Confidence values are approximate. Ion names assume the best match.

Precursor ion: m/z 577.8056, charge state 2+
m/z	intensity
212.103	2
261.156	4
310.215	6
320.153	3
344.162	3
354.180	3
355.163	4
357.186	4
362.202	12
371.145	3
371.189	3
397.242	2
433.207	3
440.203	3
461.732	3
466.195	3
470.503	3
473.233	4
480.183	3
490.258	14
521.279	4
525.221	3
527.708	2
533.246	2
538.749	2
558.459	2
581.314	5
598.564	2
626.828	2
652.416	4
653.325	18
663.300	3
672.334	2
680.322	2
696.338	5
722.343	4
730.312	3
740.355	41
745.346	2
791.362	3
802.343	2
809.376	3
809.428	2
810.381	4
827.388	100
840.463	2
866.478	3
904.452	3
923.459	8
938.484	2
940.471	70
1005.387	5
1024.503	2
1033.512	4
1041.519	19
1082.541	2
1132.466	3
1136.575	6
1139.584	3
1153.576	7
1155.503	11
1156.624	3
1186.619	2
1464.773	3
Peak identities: y2 (261.16) | y3 (362.20) | y4 (490.26) | y5 (653.33) | y6 (740.36) | y7 (827.39) | y8 (940.47) | y9 (1041.52) | y4-NH3 (473.23) | y6-H2O (722.34) | y7-H2O (809.38) | y8-H2O^2 (461.73) | y9-NH3 (1024.50) | b3-H2O (310.22) | b4-H2O (397.24) | SSYQ internal (466.20)
ID: LTLSSYQTNK - 99%
Formula: C50H83N13O18 | Calculated mass: 1153.5979 Da | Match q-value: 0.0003

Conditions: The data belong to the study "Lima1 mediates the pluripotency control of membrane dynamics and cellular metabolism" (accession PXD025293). Organism of origin: Mus musculus. Experimental condition: treatment: proximity-dependent biotinylation of Lima1 interactors; extract: anti-biotin antibody enrichment of biotinylated peptides. Digestion: trypsin. The instrument in this experiment was timsTOF Pro. These are deconvoluted peaks, so an ion of higher charge, the precursor included, can appear at its 1+ m/z.